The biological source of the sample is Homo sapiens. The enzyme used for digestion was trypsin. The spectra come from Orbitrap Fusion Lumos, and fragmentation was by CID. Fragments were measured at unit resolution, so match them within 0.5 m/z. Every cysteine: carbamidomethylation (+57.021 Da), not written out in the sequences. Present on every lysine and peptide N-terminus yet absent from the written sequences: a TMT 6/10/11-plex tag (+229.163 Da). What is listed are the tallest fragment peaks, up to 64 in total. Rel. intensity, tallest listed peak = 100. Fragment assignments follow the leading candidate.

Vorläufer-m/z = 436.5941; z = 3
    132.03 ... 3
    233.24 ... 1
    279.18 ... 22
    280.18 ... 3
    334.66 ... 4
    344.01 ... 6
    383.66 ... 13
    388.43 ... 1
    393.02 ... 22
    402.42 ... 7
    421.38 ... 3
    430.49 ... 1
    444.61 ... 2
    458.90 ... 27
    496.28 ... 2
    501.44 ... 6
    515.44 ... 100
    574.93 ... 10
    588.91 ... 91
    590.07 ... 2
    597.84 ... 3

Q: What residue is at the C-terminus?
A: Leucine or isoleucine (L/I).

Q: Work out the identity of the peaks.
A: 132.03 y1+, 279.18 y2+, 496.28 b2+, 402.42 b5++, 458.90 b6++, 515.44 b7++, 344.01 b7+++, 588.91 b8++, 393.02 b8+++ or b5-H2O++

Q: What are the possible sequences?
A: EHVAHLLFL
Confidence in the match: 0.99

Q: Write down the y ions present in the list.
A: y1 and y2.

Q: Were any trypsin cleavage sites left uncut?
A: Zero missed sites.

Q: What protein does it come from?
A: Alpha-1-acid glycoprotein 2 (ORM2, P19652), residues 114 to 122.